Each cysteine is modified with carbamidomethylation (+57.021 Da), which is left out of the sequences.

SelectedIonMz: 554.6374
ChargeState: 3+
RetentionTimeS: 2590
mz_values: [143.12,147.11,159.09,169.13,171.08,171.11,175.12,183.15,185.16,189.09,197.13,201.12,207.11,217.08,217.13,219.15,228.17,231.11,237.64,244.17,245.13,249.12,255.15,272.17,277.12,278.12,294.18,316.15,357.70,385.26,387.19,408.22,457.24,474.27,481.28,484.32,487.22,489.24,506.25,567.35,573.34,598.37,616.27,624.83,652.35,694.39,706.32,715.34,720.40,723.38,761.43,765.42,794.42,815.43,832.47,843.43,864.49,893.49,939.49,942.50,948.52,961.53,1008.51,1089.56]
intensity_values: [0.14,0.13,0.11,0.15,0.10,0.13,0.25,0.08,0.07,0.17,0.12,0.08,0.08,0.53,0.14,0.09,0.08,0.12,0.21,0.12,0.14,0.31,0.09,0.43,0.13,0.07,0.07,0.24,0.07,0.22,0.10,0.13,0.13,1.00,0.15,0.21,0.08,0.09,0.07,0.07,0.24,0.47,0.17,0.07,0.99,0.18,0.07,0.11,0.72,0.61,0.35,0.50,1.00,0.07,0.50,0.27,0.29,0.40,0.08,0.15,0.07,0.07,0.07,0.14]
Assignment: KVPELM(ox)EVFVPTTR
Est. probability: 99%
Lower-ranked matches: nothing close
Chemical formula: C75H124N18O22S; Calculated monoisotopic mass: 1660.8858 Da; Matched intensity: 27%; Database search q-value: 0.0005; Precursor neutral mass: 1660.890 Da; Residues whose order the peaks leave open: K1-V2, P3-L5, P11-T13
Peaks accounted for:
- 175.12: y1
- 228.17: b2
- 237.64: y4++
- 357.70: b6++
- 457.24: y4-NH3
- 474.27: y4
- 487.22: int PELM(ox)
- 489.24: int LM(ox)EV
- 567.35: b5
- 573.34: y5
- 616.27: int PELM(ox)E
- 715.34: int PELM(ox)EV
- 720.40: y6
- 815.43: a7
- 843.43: b7
- 942.50: b8
- 1089.56: b9

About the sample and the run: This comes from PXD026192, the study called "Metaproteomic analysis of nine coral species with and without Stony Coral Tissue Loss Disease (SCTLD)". The sample: organism: Meandrina meandrites; material: coral nubbin (tissue with skeleton). The proteins were cleaved with trypsin. Instrument | Orbitrap Fusion Lumos.